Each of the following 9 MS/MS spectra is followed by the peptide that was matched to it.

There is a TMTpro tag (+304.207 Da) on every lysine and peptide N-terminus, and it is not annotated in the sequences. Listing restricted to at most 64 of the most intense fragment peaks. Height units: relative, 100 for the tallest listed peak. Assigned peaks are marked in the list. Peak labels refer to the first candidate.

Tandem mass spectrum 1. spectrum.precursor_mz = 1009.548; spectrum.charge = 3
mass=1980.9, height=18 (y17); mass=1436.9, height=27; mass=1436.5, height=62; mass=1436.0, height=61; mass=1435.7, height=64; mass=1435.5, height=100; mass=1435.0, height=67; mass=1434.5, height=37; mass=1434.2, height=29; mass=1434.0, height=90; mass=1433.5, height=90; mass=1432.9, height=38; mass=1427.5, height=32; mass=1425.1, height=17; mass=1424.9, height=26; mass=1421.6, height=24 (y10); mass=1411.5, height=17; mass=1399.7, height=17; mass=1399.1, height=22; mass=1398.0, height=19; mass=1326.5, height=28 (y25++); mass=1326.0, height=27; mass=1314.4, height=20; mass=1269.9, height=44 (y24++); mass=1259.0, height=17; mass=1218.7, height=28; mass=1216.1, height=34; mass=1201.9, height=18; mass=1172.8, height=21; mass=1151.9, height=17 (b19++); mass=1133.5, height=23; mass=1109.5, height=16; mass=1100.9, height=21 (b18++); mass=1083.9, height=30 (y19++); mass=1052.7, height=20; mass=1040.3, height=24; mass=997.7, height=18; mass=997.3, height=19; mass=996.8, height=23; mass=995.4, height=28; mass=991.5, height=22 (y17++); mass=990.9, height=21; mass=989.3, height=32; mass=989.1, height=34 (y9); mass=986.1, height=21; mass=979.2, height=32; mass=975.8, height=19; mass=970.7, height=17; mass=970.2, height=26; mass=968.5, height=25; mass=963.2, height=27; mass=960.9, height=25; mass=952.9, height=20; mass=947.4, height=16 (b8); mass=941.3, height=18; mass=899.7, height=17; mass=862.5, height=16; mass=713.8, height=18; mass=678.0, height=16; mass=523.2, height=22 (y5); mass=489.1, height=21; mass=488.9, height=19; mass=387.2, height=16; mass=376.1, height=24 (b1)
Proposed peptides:
#1 AIGGGLSSVGGGSSTIKYTTTSSSSR, good

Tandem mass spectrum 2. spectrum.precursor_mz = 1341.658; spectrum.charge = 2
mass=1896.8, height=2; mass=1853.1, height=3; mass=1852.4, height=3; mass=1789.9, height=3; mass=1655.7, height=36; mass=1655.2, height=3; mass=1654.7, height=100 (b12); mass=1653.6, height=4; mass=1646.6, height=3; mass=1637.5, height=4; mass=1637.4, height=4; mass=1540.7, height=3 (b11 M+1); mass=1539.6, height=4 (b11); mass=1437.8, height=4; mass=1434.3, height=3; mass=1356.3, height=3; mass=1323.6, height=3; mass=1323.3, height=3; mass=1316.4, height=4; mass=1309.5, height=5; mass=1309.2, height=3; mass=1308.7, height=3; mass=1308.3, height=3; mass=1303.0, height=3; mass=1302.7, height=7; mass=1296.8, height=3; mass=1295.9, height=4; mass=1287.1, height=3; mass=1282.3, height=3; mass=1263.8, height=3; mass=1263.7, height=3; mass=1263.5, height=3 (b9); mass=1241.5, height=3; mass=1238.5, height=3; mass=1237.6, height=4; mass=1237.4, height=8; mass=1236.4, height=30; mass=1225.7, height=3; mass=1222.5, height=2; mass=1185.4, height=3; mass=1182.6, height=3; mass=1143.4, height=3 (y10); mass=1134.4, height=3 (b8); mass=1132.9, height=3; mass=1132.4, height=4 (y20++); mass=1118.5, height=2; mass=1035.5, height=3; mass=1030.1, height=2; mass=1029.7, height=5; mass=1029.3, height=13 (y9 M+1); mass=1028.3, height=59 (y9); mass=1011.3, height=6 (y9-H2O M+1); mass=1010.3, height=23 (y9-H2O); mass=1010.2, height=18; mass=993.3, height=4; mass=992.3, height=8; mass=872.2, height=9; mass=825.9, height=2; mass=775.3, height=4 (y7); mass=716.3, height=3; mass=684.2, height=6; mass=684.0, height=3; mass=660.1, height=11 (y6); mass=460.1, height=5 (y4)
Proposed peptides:
#1 NPPGFAFVEFEDPRDAEDAVR, good

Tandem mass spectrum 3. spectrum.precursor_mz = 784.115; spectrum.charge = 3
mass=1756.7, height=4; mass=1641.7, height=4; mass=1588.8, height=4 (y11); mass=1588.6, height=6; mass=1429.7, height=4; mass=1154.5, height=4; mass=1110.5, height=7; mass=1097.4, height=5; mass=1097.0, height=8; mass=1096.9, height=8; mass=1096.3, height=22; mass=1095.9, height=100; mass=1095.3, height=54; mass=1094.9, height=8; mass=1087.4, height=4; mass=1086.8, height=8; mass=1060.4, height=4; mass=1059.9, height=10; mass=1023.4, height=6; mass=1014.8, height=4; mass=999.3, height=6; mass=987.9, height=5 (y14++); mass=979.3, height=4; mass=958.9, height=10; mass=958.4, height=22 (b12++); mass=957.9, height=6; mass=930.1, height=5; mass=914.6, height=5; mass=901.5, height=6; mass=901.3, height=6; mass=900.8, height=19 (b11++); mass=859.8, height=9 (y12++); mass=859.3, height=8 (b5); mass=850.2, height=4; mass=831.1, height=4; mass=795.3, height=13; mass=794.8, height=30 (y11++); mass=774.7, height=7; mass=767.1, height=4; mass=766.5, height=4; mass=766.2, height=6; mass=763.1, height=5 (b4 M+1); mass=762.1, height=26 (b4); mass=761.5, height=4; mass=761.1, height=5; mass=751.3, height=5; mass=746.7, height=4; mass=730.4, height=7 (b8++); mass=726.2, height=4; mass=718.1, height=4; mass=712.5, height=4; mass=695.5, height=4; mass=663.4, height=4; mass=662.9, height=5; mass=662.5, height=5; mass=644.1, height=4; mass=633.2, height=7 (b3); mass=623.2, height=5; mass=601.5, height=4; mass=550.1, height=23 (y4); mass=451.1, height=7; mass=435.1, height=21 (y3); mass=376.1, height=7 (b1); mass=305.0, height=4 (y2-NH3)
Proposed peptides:
#1 AQEEPPAKLLDDLFR, firm

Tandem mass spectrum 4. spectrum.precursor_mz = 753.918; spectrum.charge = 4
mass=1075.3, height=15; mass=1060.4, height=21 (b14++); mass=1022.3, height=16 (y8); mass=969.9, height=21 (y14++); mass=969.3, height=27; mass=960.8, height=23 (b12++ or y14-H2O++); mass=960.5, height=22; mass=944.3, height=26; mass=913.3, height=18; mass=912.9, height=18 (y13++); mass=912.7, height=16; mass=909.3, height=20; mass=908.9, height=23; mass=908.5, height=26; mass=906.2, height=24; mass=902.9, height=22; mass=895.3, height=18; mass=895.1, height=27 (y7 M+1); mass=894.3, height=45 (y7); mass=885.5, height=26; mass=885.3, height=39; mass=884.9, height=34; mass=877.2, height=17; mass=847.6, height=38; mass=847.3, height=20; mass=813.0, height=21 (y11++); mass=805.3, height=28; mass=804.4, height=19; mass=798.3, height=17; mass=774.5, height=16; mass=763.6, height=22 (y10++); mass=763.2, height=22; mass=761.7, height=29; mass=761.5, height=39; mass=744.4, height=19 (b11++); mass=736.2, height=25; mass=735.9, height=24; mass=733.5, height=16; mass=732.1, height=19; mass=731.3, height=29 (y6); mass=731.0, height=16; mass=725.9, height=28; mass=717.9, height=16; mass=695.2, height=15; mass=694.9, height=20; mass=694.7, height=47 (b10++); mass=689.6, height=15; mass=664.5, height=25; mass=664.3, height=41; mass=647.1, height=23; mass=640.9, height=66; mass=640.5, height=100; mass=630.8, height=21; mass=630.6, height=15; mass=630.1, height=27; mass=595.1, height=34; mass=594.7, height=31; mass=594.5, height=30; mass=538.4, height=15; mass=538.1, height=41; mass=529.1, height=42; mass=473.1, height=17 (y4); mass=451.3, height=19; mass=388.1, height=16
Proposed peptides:
#1 NLDLDSIIAEVKAQYEEIANR, firm

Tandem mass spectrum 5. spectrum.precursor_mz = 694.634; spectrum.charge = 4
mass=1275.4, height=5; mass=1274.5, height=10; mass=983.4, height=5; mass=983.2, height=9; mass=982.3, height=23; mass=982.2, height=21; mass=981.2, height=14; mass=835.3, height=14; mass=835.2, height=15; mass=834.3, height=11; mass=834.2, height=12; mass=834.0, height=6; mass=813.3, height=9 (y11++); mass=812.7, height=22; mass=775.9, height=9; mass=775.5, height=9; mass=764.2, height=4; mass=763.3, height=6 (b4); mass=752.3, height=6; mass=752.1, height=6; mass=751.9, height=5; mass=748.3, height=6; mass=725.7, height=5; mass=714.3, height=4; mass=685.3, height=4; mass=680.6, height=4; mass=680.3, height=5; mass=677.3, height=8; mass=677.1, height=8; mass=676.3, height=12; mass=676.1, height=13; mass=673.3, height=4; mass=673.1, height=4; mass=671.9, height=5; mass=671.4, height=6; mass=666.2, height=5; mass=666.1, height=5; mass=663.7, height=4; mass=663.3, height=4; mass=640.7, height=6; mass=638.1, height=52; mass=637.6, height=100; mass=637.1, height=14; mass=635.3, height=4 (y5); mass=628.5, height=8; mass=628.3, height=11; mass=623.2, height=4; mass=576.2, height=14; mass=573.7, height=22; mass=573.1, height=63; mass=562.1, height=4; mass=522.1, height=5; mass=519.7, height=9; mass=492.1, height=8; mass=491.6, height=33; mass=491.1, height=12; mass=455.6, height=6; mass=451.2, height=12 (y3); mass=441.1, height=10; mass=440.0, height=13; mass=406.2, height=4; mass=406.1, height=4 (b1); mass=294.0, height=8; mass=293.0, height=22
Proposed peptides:
#1 TDLEM(+15.99)QIEGLKEELAYLR, good

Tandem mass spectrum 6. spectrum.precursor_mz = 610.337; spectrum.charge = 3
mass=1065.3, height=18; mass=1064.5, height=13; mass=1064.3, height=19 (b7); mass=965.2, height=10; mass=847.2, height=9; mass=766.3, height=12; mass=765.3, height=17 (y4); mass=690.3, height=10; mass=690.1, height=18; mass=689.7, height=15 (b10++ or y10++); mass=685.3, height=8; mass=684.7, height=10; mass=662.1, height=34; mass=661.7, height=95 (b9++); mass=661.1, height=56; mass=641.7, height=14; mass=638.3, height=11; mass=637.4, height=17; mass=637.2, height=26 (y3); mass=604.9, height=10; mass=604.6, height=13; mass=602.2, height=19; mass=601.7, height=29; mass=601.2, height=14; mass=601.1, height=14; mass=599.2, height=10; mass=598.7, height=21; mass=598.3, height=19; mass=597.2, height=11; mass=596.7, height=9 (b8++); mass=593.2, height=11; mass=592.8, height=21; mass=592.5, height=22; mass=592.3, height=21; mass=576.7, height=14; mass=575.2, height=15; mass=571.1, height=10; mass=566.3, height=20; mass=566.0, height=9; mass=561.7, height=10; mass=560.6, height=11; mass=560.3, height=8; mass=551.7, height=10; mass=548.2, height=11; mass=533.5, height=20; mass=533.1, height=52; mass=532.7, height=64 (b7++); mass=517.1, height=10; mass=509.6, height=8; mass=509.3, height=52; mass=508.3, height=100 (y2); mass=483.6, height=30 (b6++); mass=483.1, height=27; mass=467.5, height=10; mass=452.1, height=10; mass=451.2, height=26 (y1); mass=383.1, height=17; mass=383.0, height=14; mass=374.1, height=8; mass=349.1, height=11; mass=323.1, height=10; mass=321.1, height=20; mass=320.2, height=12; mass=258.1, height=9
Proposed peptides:
#1 M(+15.99)AEAELVQEGK, good

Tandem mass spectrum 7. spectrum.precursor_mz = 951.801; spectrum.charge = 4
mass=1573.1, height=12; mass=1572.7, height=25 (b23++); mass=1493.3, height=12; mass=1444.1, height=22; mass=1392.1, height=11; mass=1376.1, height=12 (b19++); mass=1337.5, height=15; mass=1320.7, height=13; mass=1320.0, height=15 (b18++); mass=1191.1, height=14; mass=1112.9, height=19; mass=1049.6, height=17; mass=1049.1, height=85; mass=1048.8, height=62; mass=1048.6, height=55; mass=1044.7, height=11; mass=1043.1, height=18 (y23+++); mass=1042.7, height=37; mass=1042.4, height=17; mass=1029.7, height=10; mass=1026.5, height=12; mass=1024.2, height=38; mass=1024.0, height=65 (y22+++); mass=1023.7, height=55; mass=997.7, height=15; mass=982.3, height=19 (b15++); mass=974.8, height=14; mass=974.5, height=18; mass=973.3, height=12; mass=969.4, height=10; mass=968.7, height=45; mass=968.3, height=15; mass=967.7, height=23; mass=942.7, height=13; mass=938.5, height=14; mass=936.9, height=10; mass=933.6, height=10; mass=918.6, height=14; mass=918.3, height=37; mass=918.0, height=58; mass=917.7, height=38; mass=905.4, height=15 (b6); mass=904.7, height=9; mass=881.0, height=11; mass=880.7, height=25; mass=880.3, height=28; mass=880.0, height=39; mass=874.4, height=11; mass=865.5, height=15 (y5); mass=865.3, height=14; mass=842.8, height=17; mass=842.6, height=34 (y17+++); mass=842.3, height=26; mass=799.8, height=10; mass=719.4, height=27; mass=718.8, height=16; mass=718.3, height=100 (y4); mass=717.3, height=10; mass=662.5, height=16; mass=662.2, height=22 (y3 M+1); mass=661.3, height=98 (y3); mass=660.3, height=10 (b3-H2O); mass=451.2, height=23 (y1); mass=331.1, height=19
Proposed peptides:
#1 LFIGGLPNYLNDDQVKELLTSFGPLK, good

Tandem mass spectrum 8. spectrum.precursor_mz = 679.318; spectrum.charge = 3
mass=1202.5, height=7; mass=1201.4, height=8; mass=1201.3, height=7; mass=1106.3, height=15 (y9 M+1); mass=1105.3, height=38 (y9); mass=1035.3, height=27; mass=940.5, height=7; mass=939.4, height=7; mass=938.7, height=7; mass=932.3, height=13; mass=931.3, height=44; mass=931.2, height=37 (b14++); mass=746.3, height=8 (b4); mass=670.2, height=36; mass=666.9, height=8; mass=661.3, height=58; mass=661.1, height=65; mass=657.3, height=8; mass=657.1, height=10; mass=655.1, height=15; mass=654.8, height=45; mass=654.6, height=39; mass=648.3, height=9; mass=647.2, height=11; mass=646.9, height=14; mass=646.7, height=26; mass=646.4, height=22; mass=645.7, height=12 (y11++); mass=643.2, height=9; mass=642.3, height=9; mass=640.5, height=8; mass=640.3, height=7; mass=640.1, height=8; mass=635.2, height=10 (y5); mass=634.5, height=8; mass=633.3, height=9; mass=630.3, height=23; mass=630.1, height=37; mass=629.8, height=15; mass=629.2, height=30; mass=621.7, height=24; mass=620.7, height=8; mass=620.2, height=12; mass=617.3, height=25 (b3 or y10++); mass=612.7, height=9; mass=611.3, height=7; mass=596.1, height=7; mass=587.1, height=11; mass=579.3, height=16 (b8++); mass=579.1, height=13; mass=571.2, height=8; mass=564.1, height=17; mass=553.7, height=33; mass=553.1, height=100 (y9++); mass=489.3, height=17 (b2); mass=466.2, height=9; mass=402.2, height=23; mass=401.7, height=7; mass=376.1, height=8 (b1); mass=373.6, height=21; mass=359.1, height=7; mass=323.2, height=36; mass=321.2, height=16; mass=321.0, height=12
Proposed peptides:
#1 ALQEGQPEEDETDDR, good

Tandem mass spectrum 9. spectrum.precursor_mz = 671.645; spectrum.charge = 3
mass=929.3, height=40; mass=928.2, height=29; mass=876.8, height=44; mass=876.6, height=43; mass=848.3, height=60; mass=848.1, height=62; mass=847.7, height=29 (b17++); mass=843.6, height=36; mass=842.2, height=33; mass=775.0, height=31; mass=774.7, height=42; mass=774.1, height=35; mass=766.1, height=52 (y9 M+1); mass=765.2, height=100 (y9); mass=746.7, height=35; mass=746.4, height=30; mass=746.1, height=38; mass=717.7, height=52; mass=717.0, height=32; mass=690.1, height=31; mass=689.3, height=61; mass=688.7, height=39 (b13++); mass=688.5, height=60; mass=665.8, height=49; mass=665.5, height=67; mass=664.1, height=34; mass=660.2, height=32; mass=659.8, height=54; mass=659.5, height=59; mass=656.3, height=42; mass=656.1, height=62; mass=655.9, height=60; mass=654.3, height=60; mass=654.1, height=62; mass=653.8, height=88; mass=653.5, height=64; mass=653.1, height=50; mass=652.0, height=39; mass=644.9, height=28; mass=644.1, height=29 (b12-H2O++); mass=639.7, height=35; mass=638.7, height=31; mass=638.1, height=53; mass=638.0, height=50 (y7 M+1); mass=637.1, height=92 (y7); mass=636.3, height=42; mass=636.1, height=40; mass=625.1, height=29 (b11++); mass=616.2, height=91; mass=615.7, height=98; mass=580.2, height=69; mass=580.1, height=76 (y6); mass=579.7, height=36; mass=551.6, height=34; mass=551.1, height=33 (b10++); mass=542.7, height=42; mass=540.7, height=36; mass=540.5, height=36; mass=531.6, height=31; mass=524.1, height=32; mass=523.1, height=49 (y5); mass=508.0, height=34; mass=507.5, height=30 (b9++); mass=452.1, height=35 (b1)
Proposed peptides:
#1 FSSCGGGGGSFGAGGGFGSR, good

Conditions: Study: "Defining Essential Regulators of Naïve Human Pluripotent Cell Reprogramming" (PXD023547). The biological material was derived from Homo sapiens. Dual cross-linking (DSG, formaldehyde), feeder depletion, nuclear chromatin sonication, anti-PCGF3+5 immunoprecipitation, on-bead trypsin digestion, TMT 16-plex labelling (qPLEX-RIME), Orbitrap Fusion Lumos LC-MS/MS; processed in Proteome Discoverer. Sample details: material: pluripotent stem cell chromatin; extract: anti-PCGF3+5 chromatin immunoprecipitation (RIME). The proteins had been digested by trypsin. Data were collected with CID fragmentation on Orbitrap Fusion Lumos. Low-resolution MS/MS; allow 0.5 m/z on fragment masses.